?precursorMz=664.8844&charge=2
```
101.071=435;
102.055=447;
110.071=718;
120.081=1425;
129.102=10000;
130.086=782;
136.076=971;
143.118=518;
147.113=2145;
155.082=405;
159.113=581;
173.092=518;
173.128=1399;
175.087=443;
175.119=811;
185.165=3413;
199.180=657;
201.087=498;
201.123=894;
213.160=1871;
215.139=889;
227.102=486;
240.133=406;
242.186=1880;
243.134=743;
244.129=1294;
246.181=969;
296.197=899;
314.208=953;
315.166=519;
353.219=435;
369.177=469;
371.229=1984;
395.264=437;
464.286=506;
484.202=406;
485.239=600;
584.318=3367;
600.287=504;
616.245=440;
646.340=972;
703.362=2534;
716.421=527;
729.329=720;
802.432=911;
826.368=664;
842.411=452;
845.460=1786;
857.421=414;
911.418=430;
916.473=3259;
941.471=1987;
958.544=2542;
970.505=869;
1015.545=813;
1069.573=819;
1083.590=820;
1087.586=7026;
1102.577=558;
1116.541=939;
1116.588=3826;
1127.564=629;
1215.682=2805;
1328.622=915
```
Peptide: LKEIEDELIVK - very strong
Modifications: none; Calculated monoisotopic mass: 1327.7599 Da; Mass error: -4.2 ppm; Share of listed intensity explained: 43%; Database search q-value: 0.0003; Observed mass: 1327.754 Da
Ions assigned: 102.055 (E immonium), 129.102 (y1-H2O), 130.086 (y1-NH3), 147.113 (y1), 242.186 (b2), 246.181 (y2), 353.219 (b3-H2O), 371.229 (b3), 716.421 (y6), 845.460 (y7), 857.421 (b7), 958.544 (y8), 970.505 (b8), 1069.573 (y9-H2O), 1083.590 (b9), 1087.586 (y9), 1215.682 (y10)

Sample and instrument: The sample under study is from Nicotiana benthamiana. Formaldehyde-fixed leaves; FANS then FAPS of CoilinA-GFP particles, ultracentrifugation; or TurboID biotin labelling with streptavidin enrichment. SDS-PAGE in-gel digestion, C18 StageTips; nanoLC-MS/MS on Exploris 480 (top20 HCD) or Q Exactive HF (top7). Recorded for this sample: material: leaf nuclear fractions and isolated Cajal bodies; extract: fluorescence-activated sorted nuclei and particles, crosslink reversed; method: label-free, Orbitrap Exploris 480, top20 HCD; pooled peak list. Cleavage enzyme: trypsin. Note that fragments of known charge are reported as if singly charged.